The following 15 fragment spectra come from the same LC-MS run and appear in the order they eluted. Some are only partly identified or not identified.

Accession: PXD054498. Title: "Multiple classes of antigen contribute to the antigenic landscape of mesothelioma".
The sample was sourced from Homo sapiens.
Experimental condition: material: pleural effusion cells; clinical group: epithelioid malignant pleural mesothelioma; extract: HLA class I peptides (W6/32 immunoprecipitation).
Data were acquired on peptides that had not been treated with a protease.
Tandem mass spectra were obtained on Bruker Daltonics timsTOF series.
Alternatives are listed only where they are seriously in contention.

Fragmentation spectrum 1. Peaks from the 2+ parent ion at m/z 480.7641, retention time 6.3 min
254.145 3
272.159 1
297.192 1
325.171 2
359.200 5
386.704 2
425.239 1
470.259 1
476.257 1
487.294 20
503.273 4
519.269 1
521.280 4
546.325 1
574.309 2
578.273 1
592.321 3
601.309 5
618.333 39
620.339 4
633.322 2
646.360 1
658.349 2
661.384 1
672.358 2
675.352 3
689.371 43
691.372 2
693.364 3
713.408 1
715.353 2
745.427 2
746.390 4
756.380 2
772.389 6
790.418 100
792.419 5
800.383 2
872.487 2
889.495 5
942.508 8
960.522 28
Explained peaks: 359.200: y3 +SRP, 487.294: y4 +K, 618.333: y5 +M, 790.418: y7 +TA, 889.495: y8 +V, 272.159: b3 +AVT, 689.371: b7, 601.309: y5-17, 386.704: y7-18^2, 254.145: b3-18, 960.522: precursor, 503.273: internal-MKSR
Ranked matches:
* AVTAMKSRP - secure
Bond coverage: 7 of 8
Observed mass: 959.514 Da

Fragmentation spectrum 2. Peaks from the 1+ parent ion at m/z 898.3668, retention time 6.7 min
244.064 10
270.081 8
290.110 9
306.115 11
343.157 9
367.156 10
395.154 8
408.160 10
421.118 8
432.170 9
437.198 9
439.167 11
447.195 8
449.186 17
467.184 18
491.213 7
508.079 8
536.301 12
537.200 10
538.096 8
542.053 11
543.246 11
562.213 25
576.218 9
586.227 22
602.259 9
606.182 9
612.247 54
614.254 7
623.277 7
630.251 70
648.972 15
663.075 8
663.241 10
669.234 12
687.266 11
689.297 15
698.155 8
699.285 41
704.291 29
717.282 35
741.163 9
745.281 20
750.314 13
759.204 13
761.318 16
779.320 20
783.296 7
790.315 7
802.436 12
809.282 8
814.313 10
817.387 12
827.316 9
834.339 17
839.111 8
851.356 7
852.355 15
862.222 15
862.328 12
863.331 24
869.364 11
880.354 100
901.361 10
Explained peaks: 432.170: y3 +YSY, 576.218: y5 +GS, 467.184: b5, 630.251: b6 +Y, 717.282: b7 +S, 449.186: b5-18, 612.247: b6-18, 699.285: b7-18, 602.259: a6, 689.297: a7, 880.354: precursor-18, 395.154: internal-GSYS
Ranked matches:
* HGQGSYSY - probable
Bond coverage: 4 of 7
Observed mass: 897.360 Da

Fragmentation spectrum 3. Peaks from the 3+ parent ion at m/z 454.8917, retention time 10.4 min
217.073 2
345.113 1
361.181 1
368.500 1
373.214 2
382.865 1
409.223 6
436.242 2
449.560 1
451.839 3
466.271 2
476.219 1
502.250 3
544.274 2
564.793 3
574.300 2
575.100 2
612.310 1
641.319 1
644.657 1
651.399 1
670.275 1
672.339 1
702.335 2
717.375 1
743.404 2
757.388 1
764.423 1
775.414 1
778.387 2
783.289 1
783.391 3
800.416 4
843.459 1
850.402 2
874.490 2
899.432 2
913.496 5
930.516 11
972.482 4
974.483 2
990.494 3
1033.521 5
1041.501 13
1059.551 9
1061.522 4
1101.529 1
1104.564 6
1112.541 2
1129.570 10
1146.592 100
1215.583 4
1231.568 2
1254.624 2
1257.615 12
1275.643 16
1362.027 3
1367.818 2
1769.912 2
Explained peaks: nothing assigned
Ranked matches: no confident match
Observed mass: 1361.653 Da

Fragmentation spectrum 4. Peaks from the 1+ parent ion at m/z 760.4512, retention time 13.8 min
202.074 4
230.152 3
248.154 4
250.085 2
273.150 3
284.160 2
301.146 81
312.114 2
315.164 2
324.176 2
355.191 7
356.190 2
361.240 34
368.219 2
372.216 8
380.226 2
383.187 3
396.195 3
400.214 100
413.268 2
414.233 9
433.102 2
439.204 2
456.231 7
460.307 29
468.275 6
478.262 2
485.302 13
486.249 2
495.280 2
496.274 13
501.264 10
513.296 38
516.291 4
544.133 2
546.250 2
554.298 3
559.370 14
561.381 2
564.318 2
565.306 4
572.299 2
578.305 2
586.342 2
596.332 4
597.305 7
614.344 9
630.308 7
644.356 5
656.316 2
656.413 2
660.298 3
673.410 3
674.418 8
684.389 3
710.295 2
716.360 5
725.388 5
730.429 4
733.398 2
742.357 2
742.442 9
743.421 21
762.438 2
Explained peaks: 248.154: y2 +TK, 361.240: y3 +I, 460.307: y4 +V, 559.370: y5 +V, 673.410: y6 +N, 301.146: b3 +SNV, 400.214: b4 +V, 513.296: b5 +I, 614.344: b6 +T, 383.187: b4-17, 495.280: b5-18, 496.274: b5-17, 596.332: b6-18, 273.150: a3, 372.216: a4, 485.302: a5, 586.342: a6, 742.442: precursor-18, 743.421: precursor-17, 413.268: internal-VVIT
Ranked matches:
* SNVVITK - uncertain
* SNVVLKT - uncertain
More than one peptide fits the precursor and some of the fragments.
Observed mass: 759.444 Da

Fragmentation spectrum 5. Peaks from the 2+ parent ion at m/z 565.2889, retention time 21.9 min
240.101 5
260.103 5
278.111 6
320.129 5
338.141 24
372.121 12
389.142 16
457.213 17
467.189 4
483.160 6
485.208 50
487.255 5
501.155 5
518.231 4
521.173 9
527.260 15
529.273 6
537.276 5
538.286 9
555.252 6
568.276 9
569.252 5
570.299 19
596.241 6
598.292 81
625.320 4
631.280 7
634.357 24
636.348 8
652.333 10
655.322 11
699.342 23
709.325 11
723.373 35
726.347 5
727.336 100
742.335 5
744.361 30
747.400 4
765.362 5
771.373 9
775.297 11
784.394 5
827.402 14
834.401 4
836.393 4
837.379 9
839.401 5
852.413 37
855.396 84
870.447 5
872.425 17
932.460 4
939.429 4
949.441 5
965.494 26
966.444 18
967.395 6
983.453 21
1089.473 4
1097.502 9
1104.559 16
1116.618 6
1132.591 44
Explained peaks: nothing assigned
Ranked matches: none found
Observed mass: 1128.563 Da

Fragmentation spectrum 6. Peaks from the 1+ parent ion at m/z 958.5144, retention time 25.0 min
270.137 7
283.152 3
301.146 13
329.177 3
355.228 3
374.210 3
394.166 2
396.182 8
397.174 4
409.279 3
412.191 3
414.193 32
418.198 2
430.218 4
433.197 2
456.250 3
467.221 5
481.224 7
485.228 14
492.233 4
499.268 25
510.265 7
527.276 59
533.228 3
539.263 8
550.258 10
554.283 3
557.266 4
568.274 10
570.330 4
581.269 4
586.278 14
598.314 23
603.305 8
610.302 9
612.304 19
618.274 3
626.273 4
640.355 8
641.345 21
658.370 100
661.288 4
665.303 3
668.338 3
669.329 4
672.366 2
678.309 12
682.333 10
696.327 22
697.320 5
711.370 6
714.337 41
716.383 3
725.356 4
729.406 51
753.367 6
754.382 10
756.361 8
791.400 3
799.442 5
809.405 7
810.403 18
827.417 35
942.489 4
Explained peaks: 658.370: y6, 729.406: y7 +A, 301.146: b3 +TQA, 586.278: b6 +PTS, 714.337: b7 +Q, 827.417: b8 +I, 355.228: y3-18, 640.355: y6-18, 641.345: y6-17, 568.274: b6-18, 696.327: b7-18, 809.405: b8-18, 270.137: internal-APT, 329.177: internal-SQI, 414.193: internal-PTSQ, 430.218: internal-TSQI, 527.276: internal-PTSQI, 697.320: b7-18 M+1
Ranked matches:
* TQAPTSQIL - secure
Bond coverage: 5 of 8
Observed mass: 957.507 Da

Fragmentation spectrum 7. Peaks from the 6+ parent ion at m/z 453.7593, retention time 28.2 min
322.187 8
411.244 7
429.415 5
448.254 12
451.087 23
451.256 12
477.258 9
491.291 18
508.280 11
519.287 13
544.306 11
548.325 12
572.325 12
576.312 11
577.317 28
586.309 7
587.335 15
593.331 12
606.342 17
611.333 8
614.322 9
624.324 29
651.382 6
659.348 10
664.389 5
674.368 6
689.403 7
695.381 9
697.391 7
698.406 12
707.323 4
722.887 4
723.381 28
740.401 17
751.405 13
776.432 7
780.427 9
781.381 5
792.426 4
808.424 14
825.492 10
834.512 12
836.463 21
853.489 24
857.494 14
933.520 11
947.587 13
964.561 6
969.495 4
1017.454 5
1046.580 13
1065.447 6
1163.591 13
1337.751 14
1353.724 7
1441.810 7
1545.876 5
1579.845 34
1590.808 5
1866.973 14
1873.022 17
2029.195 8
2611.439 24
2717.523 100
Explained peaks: nothing assigned
Ranked matches: no reliable match
Observed mass: 2716.512 Da

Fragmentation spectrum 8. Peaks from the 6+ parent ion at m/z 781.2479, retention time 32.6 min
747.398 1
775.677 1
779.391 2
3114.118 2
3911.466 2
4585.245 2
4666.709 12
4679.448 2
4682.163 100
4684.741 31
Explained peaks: nothing assigned
Ranked matches: unassigned
Observed mass: 4681.444 Da

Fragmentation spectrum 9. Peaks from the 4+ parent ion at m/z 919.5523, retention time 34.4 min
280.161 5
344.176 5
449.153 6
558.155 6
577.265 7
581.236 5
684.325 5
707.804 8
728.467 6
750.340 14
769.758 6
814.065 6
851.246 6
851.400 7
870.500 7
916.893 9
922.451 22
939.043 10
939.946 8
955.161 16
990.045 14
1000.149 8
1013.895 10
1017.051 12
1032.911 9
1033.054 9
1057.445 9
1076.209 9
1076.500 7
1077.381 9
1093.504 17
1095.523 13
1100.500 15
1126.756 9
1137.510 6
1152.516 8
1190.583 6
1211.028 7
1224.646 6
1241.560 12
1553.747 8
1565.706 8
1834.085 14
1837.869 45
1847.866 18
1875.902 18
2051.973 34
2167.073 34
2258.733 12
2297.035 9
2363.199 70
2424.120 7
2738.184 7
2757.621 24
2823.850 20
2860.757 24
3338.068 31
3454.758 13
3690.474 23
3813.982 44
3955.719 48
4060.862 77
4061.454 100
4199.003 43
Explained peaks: nothing assigned
Ranked matches: no confident match
Observed mass: 3674.180 Da

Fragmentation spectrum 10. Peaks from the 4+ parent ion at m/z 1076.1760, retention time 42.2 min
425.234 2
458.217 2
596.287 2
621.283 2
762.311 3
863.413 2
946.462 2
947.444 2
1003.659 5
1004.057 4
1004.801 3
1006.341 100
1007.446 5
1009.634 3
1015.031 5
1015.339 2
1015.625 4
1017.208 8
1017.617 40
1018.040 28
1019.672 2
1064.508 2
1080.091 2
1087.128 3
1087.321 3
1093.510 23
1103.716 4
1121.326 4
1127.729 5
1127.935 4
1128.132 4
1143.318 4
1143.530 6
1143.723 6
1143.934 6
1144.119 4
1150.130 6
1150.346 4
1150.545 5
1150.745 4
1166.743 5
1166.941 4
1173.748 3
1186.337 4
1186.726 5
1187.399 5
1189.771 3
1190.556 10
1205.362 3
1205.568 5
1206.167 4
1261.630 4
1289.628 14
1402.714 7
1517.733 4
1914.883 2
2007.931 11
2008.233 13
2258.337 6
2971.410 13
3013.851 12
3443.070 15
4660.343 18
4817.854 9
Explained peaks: nothing assigned
Ranked matches: no peptide assigned
Observed mass: 4300.675 Da

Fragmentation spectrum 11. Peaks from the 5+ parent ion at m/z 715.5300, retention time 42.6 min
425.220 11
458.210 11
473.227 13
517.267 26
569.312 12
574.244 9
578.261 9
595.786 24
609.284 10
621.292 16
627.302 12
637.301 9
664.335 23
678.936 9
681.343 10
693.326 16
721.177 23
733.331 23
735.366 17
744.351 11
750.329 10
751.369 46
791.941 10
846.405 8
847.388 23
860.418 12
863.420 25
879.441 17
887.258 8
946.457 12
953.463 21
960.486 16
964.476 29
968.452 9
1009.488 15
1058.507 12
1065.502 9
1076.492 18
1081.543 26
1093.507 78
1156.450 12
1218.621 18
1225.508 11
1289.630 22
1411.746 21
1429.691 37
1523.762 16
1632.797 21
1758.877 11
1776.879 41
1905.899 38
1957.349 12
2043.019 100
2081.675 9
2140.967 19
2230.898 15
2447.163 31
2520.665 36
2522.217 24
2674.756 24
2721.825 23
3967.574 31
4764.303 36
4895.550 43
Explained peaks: nothing assigned
Ranked matches: unidentified
Observed mass: 3572.614 Da

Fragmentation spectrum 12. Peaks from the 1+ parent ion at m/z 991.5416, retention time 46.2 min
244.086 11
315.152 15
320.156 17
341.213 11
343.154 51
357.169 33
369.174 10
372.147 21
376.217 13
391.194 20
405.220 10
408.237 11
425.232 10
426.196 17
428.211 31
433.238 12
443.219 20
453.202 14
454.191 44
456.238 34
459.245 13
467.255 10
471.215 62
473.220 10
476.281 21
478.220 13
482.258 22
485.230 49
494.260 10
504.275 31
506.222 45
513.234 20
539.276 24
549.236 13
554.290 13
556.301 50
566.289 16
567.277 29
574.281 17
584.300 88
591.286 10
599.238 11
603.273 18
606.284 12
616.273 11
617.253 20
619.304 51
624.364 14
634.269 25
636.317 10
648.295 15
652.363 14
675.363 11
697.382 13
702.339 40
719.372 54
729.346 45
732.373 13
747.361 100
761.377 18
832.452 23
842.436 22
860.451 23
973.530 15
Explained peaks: 357.169: b3 +IQD, 428.211: b4 +A, 485.230: b5 +G, 584.300: b6 +V, 747.361: b7 +Y, 860.451: b8 +L, 732.373: y7-18, 566.289: b6-18, 567.277: b6-17, 729.346: b7-18, 842.436: b8-18, 556.301: a6, 719.372: a7, 832.452: a8, 973.530: precursor-18, 244.086: internal-DAG, 320.156: internal-GVY, 343.154: internal-DAGV, 372.147: internal-QDAG, 376.217: internal-VYL, 391.194: internal-AGVY, 433.238: internal-GVYL
Ranked matches:
* IQDAGVYLL - probable
Bond coverage: 6 of 8
Observed mass: 990.534 Da

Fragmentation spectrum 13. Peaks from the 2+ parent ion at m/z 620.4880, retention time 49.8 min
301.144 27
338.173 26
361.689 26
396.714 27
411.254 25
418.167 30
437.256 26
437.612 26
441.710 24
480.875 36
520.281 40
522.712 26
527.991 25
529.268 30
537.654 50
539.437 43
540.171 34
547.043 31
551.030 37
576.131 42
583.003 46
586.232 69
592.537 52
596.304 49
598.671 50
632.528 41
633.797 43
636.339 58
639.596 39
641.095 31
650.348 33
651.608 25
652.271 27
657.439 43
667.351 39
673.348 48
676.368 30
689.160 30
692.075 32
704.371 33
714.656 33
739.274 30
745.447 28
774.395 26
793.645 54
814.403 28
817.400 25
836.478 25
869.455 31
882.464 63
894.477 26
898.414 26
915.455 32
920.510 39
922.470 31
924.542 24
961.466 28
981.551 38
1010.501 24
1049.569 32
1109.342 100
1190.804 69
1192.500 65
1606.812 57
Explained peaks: nothing assigned
Ranked matches: unknown
Observed mass: 1238.961 Da

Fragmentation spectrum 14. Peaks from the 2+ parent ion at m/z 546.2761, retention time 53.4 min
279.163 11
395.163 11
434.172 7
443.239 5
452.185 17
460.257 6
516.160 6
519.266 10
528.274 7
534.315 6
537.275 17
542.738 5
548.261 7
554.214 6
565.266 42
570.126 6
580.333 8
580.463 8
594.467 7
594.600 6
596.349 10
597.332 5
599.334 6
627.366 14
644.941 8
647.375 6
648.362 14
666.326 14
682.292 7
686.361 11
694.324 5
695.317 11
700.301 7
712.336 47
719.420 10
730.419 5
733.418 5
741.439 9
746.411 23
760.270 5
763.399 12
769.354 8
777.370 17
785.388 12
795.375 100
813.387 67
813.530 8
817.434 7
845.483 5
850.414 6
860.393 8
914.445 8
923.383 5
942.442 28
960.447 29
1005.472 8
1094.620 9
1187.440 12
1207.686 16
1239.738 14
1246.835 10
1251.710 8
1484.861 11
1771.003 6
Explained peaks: 279.163: y2 +FL, 395.163: b3 +EHQ, 452.185: b4 +G, 565.266: b5 +I, 712.336: b6 +F, 813.387: b7 +T, 960.447: b8 +F, 434.172: b4-18, 694.324: b6-18, 695.317: b6-17, 795.375: b7-18, 942.442: b8-18, 785.388: a7, 537.275: precursor-18^2
Ranked matches:
* EHQGIFTFL - probable
Bond coverage: 6 of 8
Observed mass: 1090.538 Da

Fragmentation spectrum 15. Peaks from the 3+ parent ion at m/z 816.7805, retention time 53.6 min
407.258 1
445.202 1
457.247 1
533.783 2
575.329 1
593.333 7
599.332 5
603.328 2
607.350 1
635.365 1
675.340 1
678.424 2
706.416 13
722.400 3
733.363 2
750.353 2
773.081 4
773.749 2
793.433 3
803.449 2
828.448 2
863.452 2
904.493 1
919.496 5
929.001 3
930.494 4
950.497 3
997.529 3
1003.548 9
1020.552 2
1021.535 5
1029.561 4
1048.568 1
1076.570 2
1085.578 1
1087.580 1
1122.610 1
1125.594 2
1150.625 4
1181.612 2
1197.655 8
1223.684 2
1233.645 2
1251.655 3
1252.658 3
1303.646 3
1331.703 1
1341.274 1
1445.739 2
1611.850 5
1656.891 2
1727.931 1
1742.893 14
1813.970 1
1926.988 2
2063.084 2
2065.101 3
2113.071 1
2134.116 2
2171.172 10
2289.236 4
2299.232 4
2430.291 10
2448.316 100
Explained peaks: 407.258: y3 +KFL, 635.365: y5 +LD, 722.400: y6 +S, 793.433: y7 +A, 930.494: y8 +H, 1029.561: y9 +V, 1197.655: y11 +PA, 599.332: y11^2, 1445.739: y13 +FT, 1742.893: y16 +PAE, 593.333: b6, 706.416: b7 +L, 803.449: b8 +P, 1003.548: b10 +AE, 1150.625: b11 +F, 1251.655: b12 +T, 828.448: b16^2, 1813.970: b18 +AS, 1926.988: b19 +L, 1021.535: b20^2 +D, 1085.578: b21^2 +K, 457.247: y8-17^2, 863.452: y16-17^2, 919.496: y17-18^2, 575.329: b6-18, 1233.645: b12-18, 1076.570: b21-18^2, 2299.232: b22-18, 678.424: a7, 1122.610: a11, 2448.316: precursor, 445.202: internal-PAEF, 1252.658: b12 M+1
Ranked matches:
* VTLAAHLPAEFTPAVHASLDKFL - secure
Bond coverage: 14 of 22
Observed mass: 2447.320 Da